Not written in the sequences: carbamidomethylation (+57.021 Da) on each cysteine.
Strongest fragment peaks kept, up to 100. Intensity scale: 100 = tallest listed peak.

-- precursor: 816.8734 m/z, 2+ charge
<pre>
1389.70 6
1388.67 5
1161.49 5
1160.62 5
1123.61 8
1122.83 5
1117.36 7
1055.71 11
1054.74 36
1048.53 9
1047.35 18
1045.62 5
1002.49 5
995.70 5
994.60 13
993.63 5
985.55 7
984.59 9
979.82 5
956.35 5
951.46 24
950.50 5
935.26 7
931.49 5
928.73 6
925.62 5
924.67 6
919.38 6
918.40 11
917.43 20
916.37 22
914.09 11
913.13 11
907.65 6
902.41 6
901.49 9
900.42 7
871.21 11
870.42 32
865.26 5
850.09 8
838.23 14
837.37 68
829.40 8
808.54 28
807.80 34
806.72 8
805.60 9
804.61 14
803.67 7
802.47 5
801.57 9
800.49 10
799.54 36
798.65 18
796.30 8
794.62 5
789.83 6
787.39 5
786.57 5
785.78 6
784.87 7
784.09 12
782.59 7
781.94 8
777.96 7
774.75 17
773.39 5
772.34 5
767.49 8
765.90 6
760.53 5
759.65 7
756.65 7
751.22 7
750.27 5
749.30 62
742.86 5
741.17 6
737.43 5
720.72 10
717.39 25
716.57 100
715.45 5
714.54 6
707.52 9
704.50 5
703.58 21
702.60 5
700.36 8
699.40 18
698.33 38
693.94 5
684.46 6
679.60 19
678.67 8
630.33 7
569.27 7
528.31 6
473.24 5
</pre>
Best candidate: NSPSALM(+15.99)SMPQYYK
Assignment confidence: 80%
Other contenders: NSP(+15.99)SALMSMPQYYK (prob. 5%)
The fragments leave the site open.
Precursor neutral mass: 1631.732 Da
Labelled peaks for the first candidate:
mz,ion
473.24,y3
698.33,y5
716.57,y12²⁺
807.80,precursor-H2O²⁺
829.40,y6
916.37,y7
1160.62,b11

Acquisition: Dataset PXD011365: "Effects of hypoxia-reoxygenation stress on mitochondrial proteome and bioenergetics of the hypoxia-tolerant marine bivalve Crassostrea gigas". The biological material was derived from Magallana gigas. Conditions of this sample: material: gill mitochondria; extract: phosphoprotein-enriched mitochondrial proteins. The digestion used trypsin. MS2 resolution: low (0.5 m/z tolerance).